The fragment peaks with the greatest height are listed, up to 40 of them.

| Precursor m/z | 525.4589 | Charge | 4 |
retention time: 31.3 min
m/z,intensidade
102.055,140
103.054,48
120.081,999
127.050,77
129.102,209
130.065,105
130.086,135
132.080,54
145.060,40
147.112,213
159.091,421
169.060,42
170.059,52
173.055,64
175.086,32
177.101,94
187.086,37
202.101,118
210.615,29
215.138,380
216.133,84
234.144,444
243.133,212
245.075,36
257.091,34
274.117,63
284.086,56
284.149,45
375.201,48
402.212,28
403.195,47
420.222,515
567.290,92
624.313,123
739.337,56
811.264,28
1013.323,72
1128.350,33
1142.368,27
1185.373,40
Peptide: IEGDEEMH(cam)C(cam)SDDGFWSK - 15%; alternatively IEGDEEMHC(cam)SD(cam)DGFWSK - 5%; alternatively IEGD(cam)EEMHC(cam)SDDGFWSK - 5%; alternatively IEGDEE(cam)MHC(cam)SDDGFWSK - 5%
Observed mass: 2097.806 Da
Assignments (first sequence): 102.055 Imm-E, 120.081 Imm-F, 129.102 y1-H2O, 130.086 y1-NH3, 145.060 internal GD-CO, 147.112 y1, 159.091 Imm-W, 173.055 internal GD, 202.101 y3-NH3^2, 210.615 y3^2, 215.138 a2, 216.133 y2-H2O, 234.144 y2, 243.133 b2, 245.075 internal DE, 274.117 internal WS, 284.149 y4^2, 402.212 y3-H2O, 403.195 y3-NH3, 420.222 y3, 567.290 y4, 624.313 y5, 739.337 y6

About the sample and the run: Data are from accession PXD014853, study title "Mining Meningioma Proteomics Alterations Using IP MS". In terms of species, the sample is from Homo sapiens. Interaction partners of Annexin A2 (ANXA2) were sought in meningioma brain tumor tissue by immunoprecipitation with an ANXA2-specific antibody followed by LC-MS/MS. This belongs to a larger proteomics study of meningioma grades versus non-tumor controls. The sample: material: brain tumor tissue lysate; treatment: immunoprecipitation with anti-ANXA2 antibody; extract: ANXA2 immunoprecipitate, SDS-PAGE separated. Proteins were subjected to digestion with trypsin. Instrument used: Q Exactive. Fragmentation used: HCD.